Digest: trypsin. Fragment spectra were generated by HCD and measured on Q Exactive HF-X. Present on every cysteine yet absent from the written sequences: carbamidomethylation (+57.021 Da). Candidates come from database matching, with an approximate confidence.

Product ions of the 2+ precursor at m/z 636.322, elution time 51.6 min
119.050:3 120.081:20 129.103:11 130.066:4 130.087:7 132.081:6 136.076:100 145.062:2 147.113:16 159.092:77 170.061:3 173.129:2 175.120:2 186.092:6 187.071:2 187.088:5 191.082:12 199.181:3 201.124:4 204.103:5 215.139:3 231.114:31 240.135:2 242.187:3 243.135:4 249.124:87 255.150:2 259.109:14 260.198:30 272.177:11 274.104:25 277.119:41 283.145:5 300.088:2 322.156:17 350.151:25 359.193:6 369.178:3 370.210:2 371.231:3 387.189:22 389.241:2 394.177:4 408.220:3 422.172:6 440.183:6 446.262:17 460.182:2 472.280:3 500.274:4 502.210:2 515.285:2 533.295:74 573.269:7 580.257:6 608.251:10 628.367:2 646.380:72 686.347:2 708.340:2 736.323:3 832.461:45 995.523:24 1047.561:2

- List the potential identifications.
  EFYWISGEIK, probability 99%

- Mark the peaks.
  * 147.11 = y1 +K
* 260.20 = y2 +I
* 389.24 = y3 +E
* 446.26 = y4 +G
* 533.30 = y5 +S
* 646.38 = y6 +I
* 832.46 = y7 +W
* 995.52 = y8 +Y
* 277.12 = b2 +EF
* 440.18 = b3 +Y
* 129.10 = y1-H2O
* 130.09 = y1-NH3
* 242.19 = y2-H2O
* 371.23 = y3-H2O
* 515.29 = y5-H2O
* 628.37 = y6-H2O
* 408.22 = y7-NH3++
* 259.11 = b2-H2O
* 422.17 = b3-H2O
* 608.25 = b4-H2O
* 249.12 = a2
* 145.06 = int(SG)
* 173.13 = int(IS-CO)
* 187.07 = int(GE)
* 201.12 = int(IS)
* 215.14 = int(EI-CO)
* 243.14 = int(EI)
* 274.10 = int(SGE)
* 322.16 = int(YW-CO)
* 350.15 = int(YW)
* 387.19 = int(ISGE)
* 120.08 = imm F
* 136.08 = imm Y
* 159.09 = imm W

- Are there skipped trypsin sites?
  None present.

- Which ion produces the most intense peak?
  Assignment for m/z 136.076: imm Y, i.e. the immonium ion of tyrosine.

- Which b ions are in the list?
  b2 and b3.

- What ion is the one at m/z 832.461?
  You are looking at y7 at m/z 832.461, which corresponds to the last 7 residues (WISGEIK), charge 1+.